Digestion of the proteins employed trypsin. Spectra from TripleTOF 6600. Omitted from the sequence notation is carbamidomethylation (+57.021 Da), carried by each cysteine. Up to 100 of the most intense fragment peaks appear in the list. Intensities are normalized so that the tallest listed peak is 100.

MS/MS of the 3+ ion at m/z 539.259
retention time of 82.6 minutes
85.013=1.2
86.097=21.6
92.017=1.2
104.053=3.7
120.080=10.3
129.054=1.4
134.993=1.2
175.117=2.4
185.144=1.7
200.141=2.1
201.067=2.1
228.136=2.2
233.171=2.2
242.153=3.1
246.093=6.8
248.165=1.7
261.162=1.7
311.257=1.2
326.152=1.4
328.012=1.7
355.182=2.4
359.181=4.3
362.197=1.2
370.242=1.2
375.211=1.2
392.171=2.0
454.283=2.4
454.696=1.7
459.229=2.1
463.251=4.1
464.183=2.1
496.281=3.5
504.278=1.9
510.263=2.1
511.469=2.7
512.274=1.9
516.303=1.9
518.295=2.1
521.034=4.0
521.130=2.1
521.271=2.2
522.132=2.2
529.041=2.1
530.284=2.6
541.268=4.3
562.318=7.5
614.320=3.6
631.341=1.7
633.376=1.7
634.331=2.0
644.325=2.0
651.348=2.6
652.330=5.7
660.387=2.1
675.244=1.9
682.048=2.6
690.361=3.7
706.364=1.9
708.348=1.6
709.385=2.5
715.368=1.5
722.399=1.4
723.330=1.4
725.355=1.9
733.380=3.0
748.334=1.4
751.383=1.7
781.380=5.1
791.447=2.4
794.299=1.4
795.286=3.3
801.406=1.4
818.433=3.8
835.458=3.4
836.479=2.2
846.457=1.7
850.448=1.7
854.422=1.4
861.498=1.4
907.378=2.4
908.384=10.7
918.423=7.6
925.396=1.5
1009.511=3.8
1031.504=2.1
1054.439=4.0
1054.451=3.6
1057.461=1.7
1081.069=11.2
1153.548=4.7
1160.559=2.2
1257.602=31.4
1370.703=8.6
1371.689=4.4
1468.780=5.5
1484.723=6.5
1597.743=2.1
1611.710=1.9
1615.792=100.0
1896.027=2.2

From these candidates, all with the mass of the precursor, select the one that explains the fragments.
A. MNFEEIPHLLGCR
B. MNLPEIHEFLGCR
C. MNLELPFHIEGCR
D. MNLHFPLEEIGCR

B, sequence MNLPEIHEFLGCR. Series b and y, matched ions: 5 for A, 12 for B, 8 for C and 7 for D.

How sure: high, 99%
Identified fragments: imm L/I 86.097, imm M 104.053, imm F 120.080, y1 175.117, b2 246.093, b3 359.181, y3 392.171, y5 652.330, y6 781.380, y7 918.423, y8 1031.504, y9 1160.559, y10 1257.602, y11 1370.703, y12 1484.723